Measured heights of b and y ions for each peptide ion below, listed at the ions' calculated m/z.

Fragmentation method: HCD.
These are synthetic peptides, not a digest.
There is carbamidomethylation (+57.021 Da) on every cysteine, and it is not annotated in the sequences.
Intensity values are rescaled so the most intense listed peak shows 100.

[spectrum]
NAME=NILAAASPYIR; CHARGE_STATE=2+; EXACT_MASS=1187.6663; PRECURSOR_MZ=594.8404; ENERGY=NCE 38
175.1190,25 y1
228.1343,74 b2
288.2030,3 y2
318.1792,1 y5++
341.2183,29 b3
412.2554,5 b4
451.2664,2 y3
483.2926,2 b5
548.3191,23 y4
554.3297,1 b6
635.3511,27 y5
706.3882,36 y6
777.4254,66 y7
848.4625,100 y8
961.5466,91 y9

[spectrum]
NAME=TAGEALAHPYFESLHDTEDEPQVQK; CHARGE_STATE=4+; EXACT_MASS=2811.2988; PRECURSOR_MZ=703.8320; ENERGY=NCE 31
147.1128,23 y1
173.0921,100 b2
230.1135,16 b3
275.1714,23 y2
359.1561,3 b4
374.2398,14 y3
599.3511,33 y5
663.3021,24 y11++
687.9849,4 y17+++
728.3937,16 y6
733.6711,19 y18+++
751.3734,4 b8
757.3502,6 y19+++
763.3601,5 y13++
771.0098,10 b21+++
795.0449,6 y20+++
818.7239,16 y21+++
843.4207,10 y7
861.7381,7 y22+++
880.7452,83 y23+++
901.4156,6 y15++
904.4243,17 y24+++
972.4633,4 y8
1031.4736,47 y17++
1073.5110,17 y9
1100.0031,14 y18++
1135.5216,9 y19++
1188.5378,14 y10
1325.5968,7 y11

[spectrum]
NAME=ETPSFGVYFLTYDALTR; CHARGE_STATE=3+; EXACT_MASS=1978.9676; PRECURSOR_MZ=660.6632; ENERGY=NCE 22
175.1190,6 y1
231.0975,23 b2
276.1666,17 y2
369.6927,9 y6++
389.2507,10 y3
420.2165,10 y7++
460.2878,15 y4
476.7585,12 y8++
550.2928,7 y9++
575.3148,57 y5
619.2722,5 b6
718.3406,15 b7
738.3781,65 y6
783.4036,4 y13++
839.4258,100 y7
875.4460,29 y15++
881.4039,23 b8
952.5098,29 y8
1028.4724,24 b9
1099.5782,12 y9
1141.5564,5 b10

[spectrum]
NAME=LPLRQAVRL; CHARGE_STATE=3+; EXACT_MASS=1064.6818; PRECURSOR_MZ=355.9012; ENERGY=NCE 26
132.1019,1 y1
211.1441,1 b2
288.2030,1 y2
371.7378,5 y6++
387.2714,1 y3
428.2798,21 y7++
458.3085,1 y4
467.8009,1 b8++
476.8062,100 y8++
586.3671,1 y5

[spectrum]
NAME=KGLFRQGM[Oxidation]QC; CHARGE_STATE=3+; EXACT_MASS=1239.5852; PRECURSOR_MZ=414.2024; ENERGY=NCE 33
179.0485,100 y1
186.1237,5 b2
299.2078,4 b3
301.6923,6 b5++
307.1071,2 y2
365.7216,7 b6++
394.2323,45 b7++
446.2762,2 b4
467.7500,51 b8++
531.7793,15 b9++
730.4359,1 b6
787.4573,3 b7
934.4927,5 b8

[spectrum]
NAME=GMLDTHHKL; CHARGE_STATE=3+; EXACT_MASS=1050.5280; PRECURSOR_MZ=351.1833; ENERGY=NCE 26
132.1019,35 y1
189.0692,16 b2
260.1969,19 y2
318.1848,38 y5++
375.6983,50 y6++
397.2558,22 y3
432.2403,100 y7++
534.3147,15 y4
750.3893,42 y6

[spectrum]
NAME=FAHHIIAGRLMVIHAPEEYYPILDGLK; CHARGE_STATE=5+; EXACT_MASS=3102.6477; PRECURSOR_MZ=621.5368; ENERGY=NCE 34
147.1128,27 y1
159.1128,1 y3++
219.1128,4 b2
260.1969,5 y2
273.1683,1 y5++
303.6610,1 b5++
317.2183,48 y3
356.1717,14 b3
378.2367,60 y7++
432.2453,30 y4
459.7684,3 y8++
493.2306,15 b4
502.2829,3 b9++
532.9697,20 b14+++
545.3293,71 y5
556.6487,16 b15+++
558.8249,3 b10++
588.9996,3 b16+++
606.3147,14 b5
624.3452,10 b11++
632.0138,32 b17+++
658.4134,31 y6
663.3448,3 y17+++
673.8793,25 b12++
675.0280,77 b18+++
719.3987,3 b6
729.3824,21 b19+++
730.4214,33 b13++
755.4662,100 y7
790.4359,3 b7
798.9508,27 b14++
833.4540,3 y22+++
834.4694,37 b15++
847.4573,3 b8
918.5295,5 y8
947.5171,3 b17++
1012.0384,10 b18++
1093.5701,5 b19++
1346.7515,2 b12
1459.8354,5 b13

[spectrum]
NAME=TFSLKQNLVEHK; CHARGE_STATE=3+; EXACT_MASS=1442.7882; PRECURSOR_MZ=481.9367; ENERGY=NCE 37
147.1128,35 y1
207.1108,13 y3++
249.1234,38 b2
284.1717,100 y2
336.1554,5 b3
413.2143,39 y3
498.2853,47 y8++
512.2827,47 y4
554.8273,12 y9++
598.3433,28 y10++
625.3668,25 y5
671.8775,3 y11++
705.3930,4 b6
739.4097,40 y6
819.4359,10 b7
867.4683,56 y7
995.5632,31 y8

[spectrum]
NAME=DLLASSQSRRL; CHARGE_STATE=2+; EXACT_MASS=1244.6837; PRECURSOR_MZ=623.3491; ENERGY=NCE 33
132.1019,5 y1
229.1183,38 b2
288.2030,3 y2
342.2024,21 b3
373.7170,2 y6++
413.2395,6 b4
417.2330,2 y7++
452.7516,7 y8++
509.2936,34 y9++
557.8018,15 b10++
565.8356,100 y10++
833.4588,5 y7
904.4959,4 y8
958.4952,3 b9
1017.5800,2 y9